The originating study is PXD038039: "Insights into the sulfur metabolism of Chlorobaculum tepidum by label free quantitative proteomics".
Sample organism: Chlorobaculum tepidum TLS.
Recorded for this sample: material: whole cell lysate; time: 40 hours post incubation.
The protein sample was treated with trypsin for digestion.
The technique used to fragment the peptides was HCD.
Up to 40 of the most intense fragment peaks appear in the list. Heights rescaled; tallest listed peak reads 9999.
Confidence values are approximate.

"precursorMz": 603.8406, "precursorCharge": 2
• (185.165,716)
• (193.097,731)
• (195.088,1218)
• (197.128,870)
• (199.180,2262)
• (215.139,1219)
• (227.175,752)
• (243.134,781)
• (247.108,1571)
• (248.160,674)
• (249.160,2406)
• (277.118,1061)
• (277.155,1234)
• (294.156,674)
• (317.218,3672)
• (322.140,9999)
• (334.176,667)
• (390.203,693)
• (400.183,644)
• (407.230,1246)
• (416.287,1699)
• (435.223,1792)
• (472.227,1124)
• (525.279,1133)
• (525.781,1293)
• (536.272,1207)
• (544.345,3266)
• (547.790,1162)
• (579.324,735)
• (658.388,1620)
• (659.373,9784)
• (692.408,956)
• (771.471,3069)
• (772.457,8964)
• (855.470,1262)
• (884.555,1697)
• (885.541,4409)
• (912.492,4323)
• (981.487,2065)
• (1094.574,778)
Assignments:
- 197.128: b_2-H2O
- 215.139: b_2
Proposed sequence: TLAAQLYGELK
How sure: 0.60
Precursor neutral mass: 1205.667 Da
Probably mixed in: TGYLINGAVGLK/2 at m/z 603.35, with y_3 317.218, b_3 322.140, y_4 416.287, b_4 435.223, y_6 544.345, y_7 658.388, y_8 771.471, y_9 884.555